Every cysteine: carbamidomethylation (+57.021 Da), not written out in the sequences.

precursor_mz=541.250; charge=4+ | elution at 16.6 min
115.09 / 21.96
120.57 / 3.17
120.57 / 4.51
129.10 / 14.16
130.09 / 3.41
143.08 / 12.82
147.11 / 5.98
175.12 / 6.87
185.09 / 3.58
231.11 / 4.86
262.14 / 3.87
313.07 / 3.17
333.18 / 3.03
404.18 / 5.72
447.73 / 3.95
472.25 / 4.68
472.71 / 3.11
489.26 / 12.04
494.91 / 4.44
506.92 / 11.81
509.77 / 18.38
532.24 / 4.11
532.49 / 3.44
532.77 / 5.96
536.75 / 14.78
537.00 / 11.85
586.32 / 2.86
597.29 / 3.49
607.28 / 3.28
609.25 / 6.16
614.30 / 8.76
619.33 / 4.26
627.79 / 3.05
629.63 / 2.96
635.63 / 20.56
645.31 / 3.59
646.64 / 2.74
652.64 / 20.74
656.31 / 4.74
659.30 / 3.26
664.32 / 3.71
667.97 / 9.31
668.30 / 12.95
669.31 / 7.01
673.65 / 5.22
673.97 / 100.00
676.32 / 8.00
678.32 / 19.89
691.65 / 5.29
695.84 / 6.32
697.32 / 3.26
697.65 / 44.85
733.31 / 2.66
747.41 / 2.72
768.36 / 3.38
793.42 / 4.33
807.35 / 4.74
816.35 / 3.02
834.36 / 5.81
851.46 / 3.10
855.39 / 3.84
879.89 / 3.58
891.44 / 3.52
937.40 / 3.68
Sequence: AADDRNETGRPATPTM(ox)EADK - 0.99
Modified residues: oxidation on M16
Molecular formula: C85H140N28O36S
Monoisotopic mass: 2160.9706 Da
Cleavages seen: 12 of 19
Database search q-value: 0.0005
Organism: Caenorhabditis elegans
Precursor neutral mass: 2160.971 Da
Assignments:
  673.97 y18+++
  697.65 y19+++
  115.09 a2
  635.63 y17+++
  678.32 b13++
  536.75 parent-H2O++++
  129.10 y1-H2O
  143.08 b2
  537.00 parent-NH3++++
  669.31 b13-H2O++
  695.84 y13++
  609.25 y5
  147.11 y1
  404.18 y7++
  807.35 y7
  262.14 y2
  645.31 y12++
  597.29 y16+++
  130.09 y1-NH3
  768.36 b15-H2O++
  627.79 b12++
  333.18 y3

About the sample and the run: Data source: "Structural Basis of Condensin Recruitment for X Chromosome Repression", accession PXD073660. The sample was obtained from Caenorhabditis elegans. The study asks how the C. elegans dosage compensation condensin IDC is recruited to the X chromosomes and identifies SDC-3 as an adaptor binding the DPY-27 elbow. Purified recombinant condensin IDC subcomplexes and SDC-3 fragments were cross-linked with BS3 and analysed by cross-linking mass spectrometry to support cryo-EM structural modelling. Recorded for this sample: treatment: BS3 cross-linking; dose: 0.5 mM BS3; extract: in-gel trypsin digest of cross-linked bands. The sample was digested using trypsin. Measurements were performed with Orbitrap Ascend as the instrument.